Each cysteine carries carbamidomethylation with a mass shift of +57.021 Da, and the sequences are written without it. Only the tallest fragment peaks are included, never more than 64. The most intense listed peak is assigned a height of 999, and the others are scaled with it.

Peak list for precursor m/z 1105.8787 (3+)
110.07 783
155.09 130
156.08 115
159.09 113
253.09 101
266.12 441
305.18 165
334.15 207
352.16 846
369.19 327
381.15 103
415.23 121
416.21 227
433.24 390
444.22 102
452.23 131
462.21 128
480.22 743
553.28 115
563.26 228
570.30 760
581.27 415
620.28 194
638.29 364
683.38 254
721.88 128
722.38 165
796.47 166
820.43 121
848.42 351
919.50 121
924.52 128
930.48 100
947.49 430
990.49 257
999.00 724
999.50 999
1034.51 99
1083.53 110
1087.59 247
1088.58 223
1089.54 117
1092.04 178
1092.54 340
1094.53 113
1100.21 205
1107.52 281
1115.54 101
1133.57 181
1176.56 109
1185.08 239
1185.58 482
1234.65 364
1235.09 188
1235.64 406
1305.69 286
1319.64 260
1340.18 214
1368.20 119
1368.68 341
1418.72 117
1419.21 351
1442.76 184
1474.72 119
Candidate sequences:
1. VDHQTGPIVWGEPGTNGQHAFYQLIHQGTK (confidence 0.99)
Mods: none
Chemical formula: C149H219N43O44
Calculated mass: 3314.6221 Da
Error: -2.4 ppm
Intensity explained: 81%
Bond coverage: 18 of 29
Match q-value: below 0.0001
From protein: Glucose-6-phosphate isomerase (Gpi, P06745)
Position in protein: 371-400
Residues whose order the peaks leave open: V1-H3, P7-I8, G11-E12, P13-Q18, G28-K30
Labelled peaks: y(18)(2+) M+1 = 999.50, b(3) = 352.16, H immonium = 110.07, y(5) = 570.30, b(4) = 480.22, y(18)(2+) = 999.00, y(21)(2+) M+1 = 1185.58, HQ internal = 266.12, b(9) = 947.49, b(5) = 581.27, y(4) = 433.24, y(10) = 1234.65, b(6) = 638.29, b(8) = 848.42, y(26)(2+) M+1 = 1419.21, y(20)(2+) M+1 = 1092.54, y(11) = 1305.69, b(12) = 1319.64, y(18)-17(2+) = 990.49, y(6) = 683.38, y(9) = 1087.59, y(21)(2+) = 1185.08, b(5)-18 = 563.26, y(4)-17 = 416.21, b(3)-18 = 334.15, p-17(3+) = 1100.21, b(6)-18 = 620.28, y(12) = 1442.76, b(10) = 1133.57, y(20)(2+) = 1092.04, y(7) = 796.47, y(3) = 305.18, y(12)(2+) M+1 = 722.38, y(12)(2+) = 721.88, y(8) = 924.52, b(4)-18 = 462.21, a(9) = 919.50, a(8) = 820.43, y(4)-18 = 415.23, y(25)(2+) = 1368.20, y(26)(2+) = 1418.72, W immonium = 159.09, y(21)-17(2+) = 1176.56, DHQ internal = 381.15, DH internal = 253.09

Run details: Sample source (organism): Mus musculus. Protease: trypsin. The instrument in this experiment was Orbitrap Exploris 480; ions were fragmented by HCD.